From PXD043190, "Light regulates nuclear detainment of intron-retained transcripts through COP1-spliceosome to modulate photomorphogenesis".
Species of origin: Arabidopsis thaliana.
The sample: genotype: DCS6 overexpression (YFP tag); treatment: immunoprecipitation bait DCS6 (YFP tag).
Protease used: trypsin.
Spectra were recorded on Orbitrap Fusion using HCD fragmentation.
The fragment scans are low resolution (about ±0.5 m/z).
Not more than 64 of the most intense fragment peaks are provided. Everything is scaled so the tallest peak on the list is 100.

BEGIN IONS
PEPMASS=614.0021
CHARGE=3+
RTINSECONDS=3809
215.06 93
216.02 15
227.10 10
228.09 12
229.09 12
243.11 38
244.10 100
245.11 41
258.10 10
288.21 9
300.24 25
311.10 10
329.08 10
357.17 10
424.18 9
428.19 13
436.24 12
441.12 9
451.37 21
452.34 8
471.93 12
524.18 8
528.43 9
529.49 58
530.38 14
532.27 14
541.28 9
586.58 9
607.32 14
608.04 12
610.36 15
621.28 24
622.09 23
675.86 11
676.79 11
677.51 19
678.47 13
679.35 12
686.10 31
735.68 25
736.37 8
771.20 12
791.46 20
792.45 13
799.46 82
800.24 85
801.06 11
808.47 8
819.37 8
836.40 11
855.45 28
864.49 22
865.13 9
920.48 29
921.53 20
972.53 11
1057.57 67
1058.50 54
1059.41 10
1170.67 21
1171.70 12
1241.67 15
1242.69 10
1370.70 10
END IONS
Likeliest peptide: LEGAVEAIHENLIYLR [very likely, 85%] / LEGAVEAIHENILYLR [long shot, 10%]
Monoisotopic mass: 1838.9890 Da
Measured neutral mass: 1838.984 Da
Residues the ladder does not order: L1-E2, H9-E10, L15-R16
Peaks accounted for for the leading candidate: 288.21 y2, 451.37 y3, 677.51 y5, 791.46 y6, 1057.57 y8, 529.49 y8^2, 1170.67 y9, 1241.67 y10, 621.28 y10^2, 1370.70 y11, 686.10 y11^2, 735.68 y12^2, 771.20 y13^2, 799.46 y14^2, 243.11 b2, 300.24 b3, 215.06 a2, 920.48 y7 or b9, 608.04 p-H2O^3, 452.34 y3 13C, 792.45 y6 13C, 1058.50 y8 13C, 1171.70 y9 13C, 1242.69 y10 13C